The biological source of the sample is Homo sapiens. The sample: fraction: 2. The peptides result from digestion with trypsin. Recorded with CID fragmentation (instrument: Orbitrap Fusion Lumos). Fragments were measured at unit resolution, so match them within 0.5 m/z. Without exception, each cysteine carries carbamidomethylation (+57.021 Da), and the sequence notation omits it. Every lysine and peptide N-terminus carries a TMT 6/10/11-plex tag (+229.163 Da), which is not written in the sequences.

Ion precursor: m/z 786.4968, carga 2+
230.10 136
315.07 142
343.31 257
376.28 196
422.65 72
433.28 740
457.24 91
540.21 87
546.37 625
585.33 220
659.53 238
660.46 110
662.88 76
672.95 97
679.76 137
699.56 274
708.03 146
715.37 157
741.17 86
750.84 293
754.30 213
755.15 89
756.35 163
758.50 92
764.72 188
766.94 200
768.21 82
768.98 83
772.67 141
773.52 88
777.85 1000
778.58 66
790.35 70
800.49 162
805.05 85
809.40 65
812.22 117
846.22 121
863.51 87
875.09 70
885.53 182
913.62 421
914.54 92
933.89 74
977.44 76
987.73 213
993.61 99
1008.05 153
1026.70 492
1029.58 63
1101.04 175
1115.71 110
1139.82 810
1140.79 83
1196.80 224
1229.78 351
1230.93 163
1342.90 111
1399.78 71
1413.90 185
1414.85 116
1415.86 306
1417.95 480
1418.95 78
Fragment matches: 376.28 [y1 +K] | 433.28 [y2 +G] | 546.37 [y3 +L] | 659.53 [y4 +L] | 772.67 [y5 +L] | 987.73 [y7 +NT] | 1115.71 [y8 +Q] | 1229.78 [y9 +N] | 343.31 [b1 +L] | 457.24 [b2 +N] | 585.33 [b3 +Q] | 699.56 [b4 +N] | 800.49 [b5 +T] | 913.62 [b6 +L] | 1026.70 [b7 +L] | 1139.82 [b8 +L] | 1196.80 [b9 +G] | 777.85 [parent-H2O^2] | 660.46 [y4 isotope] | 773.52 [y5 isotope] | 914.54 [b6 isotope] | 1140.79 [b8 isotope] | 1230.93 [y9 isotope]
Call: LNQNTLLLGK
Conf.: 99%
Modifications: only the fixed ones | Precursor mass error: -1.4 ppm | Explained intensity: 57% | Precursor neutral mass: 1570.979 Da | Stretches of unproven order: none